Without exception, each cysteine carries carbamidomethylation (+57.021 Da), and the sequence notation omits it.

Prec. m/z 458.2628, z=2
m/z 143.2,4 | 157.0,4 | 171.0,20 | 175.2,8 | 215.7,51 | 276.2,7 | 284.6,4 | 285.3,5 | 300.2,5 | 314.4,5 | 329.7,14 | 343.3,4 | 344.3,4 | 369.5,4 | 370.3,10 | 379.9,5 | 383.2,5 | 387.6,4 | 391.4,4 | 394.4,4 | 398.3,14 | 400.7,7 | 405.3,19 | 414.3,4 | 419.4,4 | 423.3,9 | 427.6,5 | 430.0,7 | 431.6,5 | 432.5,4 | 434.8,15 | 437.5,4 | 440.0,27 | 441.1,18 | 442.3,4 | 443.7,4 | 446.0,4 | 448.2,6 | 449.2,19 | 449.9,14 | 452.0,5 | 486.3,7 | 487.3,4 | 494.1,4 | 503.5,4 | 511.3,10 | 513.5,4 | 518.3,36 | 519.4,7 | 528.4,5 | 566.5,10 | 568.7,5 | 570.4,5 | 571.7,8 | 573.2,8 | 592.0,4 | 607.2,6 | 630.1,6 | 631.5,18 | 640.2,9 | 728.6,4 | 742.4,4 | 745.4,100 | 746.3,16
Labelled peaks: y6 745.4, y4 518.3, b2 171.0, y3 405.3, p-H2O 2+ 449.2, y5 631.5, y6 13C 746.3, b4 398.3, a4 370.3, b5 511.3, b6 640.2, y4 13C 519.4, y2 276.2, b3 285.3, a2 143.2
Top hit: AVNIIEEK (almost certain)
Modified residues: none
Precursor mass error: +4.1 ppm
Bonds covered: 5 of 7
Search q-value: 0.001
From protein: Arginine kinase (Tb09.160.4570, Q38EV1)
Neutral mass: 914.511 Da
Stretches of unproven order: A1-V2, E7-K8

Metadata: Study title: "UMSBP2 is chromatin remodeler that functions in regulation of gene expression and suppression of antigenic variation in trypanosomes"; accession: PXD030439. Organism(s): Trypanosoma brucei. Experimental condition: material: cell lysate; treatment: affinity pull-down with TbUMSBP2 bait; extract: high-salt eluate, SDS-PAGE gel band, tryptic digest. Protease for the digest: trypsin. The instrument in this experiment was LTQ Orbitrap; ions were fragmented by CID. Fragments were measured at unit resolution, so match them within 0.5 m/z.